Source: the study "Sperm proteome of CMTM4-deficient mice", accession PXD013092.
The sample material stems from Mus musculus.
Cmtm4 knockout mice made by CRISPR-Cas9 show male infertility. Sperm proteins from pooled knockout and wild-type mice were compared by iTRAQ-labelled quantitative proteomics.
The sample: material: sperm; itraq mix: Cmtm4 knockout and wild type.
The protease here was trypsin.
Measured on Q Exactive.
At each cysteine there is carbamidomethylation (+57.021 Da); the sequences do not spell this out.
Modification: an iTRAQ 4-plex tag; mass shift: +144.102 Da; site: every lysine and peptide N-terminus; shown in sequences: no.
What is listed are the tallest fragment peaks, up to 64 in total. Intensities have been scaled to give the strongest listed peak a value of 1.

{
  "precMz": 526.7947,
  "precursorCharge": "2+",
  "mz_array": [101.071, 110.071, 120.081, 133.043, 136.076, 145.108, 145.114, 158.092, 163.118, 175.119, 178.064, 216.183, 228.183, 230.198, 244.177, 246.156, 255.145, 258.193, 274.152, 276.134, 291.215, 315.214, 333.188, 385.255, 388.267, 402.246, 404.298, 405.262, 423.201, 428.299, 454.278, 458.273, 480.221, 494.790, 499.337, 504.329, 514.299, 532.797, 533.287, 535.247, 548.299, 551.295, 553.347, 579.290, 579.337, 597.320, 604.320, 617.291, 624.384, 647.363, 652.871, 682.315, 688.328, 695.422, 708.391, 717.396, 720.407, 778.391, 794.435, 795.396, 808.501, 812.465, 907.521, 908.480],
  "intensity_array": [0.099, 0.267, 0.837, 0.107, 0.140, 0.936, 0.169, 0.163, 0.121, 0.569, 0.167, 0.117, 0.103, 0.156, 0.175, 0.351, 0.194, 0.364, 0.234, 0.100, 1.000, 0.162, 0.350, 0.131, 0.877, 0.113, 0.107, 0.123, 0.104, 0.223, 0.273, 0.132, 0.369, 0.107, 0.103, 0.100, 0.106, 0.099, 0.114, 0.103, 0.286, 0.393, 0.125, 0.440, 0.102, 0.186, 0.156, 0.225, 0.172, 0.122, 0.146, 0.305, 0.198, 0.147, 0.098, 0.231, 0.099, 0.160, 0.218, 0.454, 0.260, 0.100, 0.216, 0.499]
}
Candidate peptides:
* IIFSDASR [0.98]
Mods: only the fixed ones; Share of listed intensity explained: 28%; Backbone bonds with an ion: 5 of 7; Species: Mus musculus; Observed mass: 1051.575 Da
Fragment matches: intact tag at 145.108 | F immonium at 120.081 | y(1) at 175.119 | y(7) at 795.396 | b(1) at 258.193 | y(3) at 333.188 | y(6) at 682.315 | y(1)-NH3 at 158.092 | a(1) at 230.198 | y(5) at 535.247 | b(5) at 720.407